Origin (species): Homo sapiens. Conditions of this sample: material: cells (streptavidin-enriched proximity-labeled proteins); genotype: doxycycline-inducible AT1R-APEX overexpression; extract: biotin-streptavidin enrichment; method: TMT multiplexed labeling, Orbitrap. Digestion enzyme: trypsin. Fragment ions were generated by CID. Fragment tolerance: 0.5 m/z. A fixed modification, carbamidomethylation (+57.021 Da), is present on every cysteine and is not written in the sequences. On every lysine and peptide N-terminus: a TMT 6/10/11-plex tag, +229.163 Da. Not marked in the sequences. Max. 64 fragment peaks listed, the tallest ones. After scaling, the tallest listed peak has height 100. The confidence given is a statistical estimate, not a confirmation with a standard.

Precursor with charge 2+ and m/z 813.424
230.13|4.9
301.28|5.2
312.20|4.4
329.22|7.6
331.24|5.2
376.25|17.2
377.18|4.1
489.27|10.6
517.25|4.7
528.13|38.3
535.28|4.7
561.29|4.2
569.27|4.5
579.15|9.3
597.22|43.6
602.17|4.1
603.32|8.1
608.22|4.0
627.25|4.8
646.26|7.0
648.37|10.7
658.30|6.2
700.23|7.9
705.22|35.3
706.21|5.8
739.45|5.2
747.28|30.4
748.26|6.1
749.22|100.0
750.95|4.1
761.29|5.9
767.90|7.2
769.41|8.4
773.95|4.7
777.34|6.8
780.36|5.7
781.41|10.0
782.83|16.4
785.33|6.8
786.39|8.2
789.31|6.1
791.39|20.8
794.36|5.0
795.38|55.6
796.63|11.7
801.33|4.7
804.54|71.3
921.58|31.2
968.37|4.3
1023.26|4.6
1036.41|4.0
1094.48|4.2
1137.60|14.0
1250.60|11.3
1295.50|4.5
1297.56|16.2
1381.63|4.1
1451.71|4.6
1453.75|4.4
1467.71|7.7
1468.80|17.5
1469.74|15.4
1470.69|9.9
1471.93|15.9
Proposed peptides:
* VCTDCGTNLK (confident)
Formula: C61[13C]8H118N16[15N]2O22S2
Monoisotopic mass: 1624.8319 Da
Share of listed intensity explained: 29%
Bonds covered: 6 of 9
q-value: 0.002
Source protein: PDZ and LIM domain protein 1 (PDLIM1, O00151)
Residues: 285-294
Observed mass: 1624.833 Da
Specificity: one end was not made by the enzyme
Peak identities: y1 +K 376.25; y3 +NL 603.32; y6 +CGT 921.58; y7 +D 1036.41; y8 +T 1137.60; y8^2+ 569.27; y9 +C 1297.56; b1 +V 329.22; b4 +CTD 705.22; b9 1250.60; a1 301.28; b2 or y2 489.27; precursor-H2O^2+ 804.54; y1 13C 377.18; b4 13C 706.21